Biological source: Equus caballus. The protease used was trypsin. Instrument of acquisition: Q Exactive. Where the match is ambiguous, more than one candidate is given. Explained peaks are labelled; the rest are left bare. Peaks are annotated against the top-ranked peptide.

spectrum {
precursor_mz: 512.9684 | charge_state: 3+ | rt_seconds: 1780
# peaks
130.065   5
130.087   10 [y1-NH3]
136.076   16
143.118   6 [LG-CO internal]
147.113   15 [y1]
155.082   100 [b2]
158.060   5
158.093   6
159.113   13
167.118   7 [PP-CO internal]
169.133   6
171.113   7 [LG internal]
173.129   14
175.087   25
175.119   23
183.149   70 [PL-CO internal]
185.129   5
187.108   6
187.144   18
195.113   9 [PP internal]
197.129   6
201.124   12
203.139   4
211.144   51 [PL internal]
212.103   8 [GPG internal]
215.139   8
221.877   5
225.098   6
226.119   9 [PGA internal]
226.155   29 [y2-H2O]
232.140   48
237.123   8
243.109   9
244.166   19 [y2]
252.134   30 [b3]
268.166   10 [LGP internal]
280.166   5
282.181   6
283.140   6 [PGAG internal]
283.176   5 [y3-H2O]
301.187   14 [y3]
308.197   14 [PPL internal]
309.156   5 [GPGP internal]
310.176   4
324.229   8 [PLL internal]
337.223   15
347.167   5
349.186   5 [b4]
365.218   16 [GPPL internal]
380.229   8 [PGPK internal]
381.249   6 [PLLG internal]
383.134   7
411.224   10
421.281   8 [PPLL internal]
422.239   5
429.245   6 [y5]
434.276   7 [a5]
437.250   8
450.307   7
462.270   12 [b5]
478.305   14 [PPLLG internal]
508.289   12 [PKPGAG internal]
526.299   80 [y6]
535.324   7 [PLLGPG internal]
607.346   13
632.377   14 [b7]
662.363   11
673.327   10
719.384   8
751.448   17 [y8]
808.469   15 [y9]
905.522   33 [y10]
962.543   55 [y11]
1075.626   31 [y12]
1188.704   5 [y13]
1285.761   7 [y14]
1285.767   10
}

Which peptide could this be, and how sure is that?
PGPPLLGPGPKPGAGPK
Certainty: confident